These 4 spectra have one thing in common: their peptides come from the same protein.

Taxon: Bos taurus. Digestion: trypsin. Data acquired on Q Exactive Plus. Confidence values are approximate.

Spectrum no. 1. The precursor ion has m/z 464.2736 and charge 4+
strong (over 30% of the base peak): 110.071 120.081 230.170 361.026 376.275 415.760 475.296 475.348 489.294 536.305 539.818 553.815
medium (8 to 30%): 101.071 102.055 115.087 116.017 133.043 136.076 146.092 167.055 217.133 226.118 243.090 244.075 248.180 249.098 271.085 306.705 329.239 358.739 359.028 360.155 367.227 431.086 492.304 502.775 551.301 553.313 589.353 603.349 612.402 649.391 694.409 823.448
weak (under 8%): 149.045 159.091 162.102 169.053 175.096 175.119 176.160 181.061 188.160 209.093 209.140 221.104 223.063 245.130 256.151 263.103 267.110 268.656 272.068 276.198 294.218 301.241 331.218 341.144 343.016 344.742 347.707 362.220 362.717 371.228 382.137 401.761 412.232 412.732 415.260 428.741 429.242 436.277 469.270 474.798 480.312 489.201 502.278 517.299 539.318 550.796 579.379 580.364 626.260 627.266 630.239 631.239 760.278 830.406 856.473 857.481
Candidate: [+229.1629]-K[+229.1629]ENFEVLC[+57.0215]K[+229.1629]
Match confidence: 0.99
Close rivals: none found
Fragment assignments: 102.055: immonium E | 120.081: immonium F | 133.043: immonium C(cam) | 230.170: intact tag | 268.656: y2^2 | 294.218: b1^2 | 358.739: b2^2 | 376.275: y1 | 415.760: b3^2 | 489.294: b4^2 | 536.305: y2 | 553.815: b5^2 | 603.349: b6^2 | 649.391: y3

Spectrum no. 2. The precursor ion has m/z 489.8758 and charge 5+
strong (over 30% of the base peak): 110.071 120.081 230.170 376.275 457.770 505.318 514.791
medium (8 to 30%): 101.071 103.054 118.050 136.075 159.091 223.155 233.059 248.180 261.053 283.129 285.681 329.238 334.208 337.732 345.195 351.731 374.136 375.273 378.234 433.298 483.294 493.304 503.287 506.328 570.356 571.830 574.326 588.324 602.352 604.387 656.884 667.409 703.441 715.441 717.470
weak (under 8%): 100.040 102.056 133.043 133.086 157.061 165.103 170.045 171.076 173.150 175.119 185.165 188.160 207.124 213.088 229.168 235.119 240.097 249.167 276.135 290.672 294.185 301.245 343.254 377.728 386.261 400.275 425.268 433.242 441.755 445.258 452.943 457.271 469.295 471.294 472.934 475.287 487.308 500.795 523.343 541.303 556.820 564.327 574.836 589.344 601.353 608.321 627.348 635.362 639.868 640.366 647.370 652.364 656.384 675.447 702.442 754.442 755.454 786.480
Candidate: [+229.1629]-DK[+229.1629]PDNFQLFQSPHGK[+229.1629]
Match confidence: 0.99
Close rivals: none found
Fragment assignments: 101.071: immonium Q | 110.071: immonium H | 120.081: immonium F | 230.170: intact tag | 285.681: y3^2 | 334.208: y4^2 | 345.195: b1 | 351.731: b2^2 | 376.275: y1 | 377.728: y5^2 | 433.242: y6-NH3^2 | 433.298: y2 | 441.755: y6^2 | 457.770: b4^2 | 514.791: b5^2 | 570.356: y3 | 571.830: y8^2 | 588.324: b6^2 | 627.348: y9-NH3^2 | 652.364: b7^2 | 667.409: y4 | 754.442: y5

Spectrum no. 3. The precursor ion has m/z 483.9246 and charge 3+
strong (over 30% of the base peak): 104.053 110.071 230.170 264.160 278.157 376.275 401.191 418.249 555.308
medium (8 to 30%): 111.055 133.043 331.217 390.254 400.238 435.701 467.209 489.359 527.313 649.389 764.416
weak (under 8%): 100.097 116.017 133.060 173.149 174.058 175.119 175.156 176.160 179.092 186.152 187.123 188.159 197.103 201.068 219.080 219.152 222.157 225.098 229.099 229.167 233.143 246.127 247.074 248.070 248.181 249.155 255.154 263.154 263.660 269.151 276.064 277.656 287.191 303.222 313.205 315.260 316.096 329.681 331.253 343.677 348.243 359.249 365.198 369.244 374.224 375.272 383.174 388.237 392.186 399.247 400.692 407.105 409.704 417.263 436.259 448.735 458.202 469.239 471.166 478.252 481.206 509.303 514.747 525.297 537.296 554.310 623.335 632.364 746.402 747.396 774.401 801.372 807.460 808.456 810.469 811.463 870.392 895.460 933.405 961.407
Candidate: [+229.1629]-TSHMDC[+57.0215]IK[+229.1629]
Match confidence: 0.99
Close rivals: none found
Fragment assignments: 104.053: immonium M | 110.071: immonium H | 133.043: immonium C(cam) | 197.103: SH-CO internal | 219.080: MD-CO internal | 225.098: SH internal | 230.170: intact tag | 247.074: MD internal | 248.070: DC[+57.0215]-CO internal | 269.151: b3-H2O^2 | 276.064: DC[+57.0215] internal | 278.157: b3^2 | 303.222: a1 | 331.217: b1 | 343.677: b4^2 | 359.249: y1-NH3 | 376.275: y1 | 390.254: a2 | 392.186: b5-H2O^2 | 400.238: b2-H2O | 401.191: b5^2 | 407.105: MDC[+57.0215] internal | 418.249: b2 | 471.166: SHMD internal | 478.252: parent-NH3^3 | 481.206: b6^2 | 489.359: y2 | 527.313: a3 | 537.296: b3-H2O | 555.308: b3 | 632.364: y3-NH3 | 649.389: y3 | 746.402: y4-H2O | 747.396: y4-NH3 | 764.416: y4 | 801.372: b5 | 895.460: y5 | 933.405: a6 | 961.407: b6

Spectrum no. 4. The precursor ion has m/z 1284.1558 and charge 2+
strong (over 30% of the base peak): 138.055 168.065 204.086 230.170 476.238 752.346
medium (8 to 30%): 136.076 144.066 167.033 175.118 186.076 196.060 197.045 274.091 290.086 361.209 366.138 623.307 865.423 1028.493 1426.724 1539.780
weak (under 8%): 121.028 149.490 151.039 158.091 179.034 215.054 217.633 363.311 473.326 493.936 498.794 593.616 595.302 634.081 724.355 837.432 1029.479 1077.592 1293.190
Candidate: [+229.1629]-MDFELYLGYEYVTALQNLR
Match confidence: 0.99
Close rivals: none found
Fragment assignments: 136.076: immonium Y | 158.091: y1-NH3 | 175.118: y1 | 230.170: intact tag | 361.209: b1 | 476.238: b2 | 595.302: a3 | 623.307: b3 | 724.355: a4 | 752.346: b4 | 837.432: a5 | 865.423: b5 | 1028.493: b6 | 1077.592: y9 | 1426.724: y12

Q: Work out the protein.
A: Serotransferrin (TF, Q29443).

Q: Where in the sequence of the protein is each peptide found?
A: TSHMDCIK (61-68), DKPDNFQLFQSPHGK (300-314), MDFELYLGYEYVTALQNLR (332-350), KENFEVLCK (582-590).

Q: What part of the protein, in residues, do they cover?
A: They cover 7% of the protein, 51 of its 704 residues.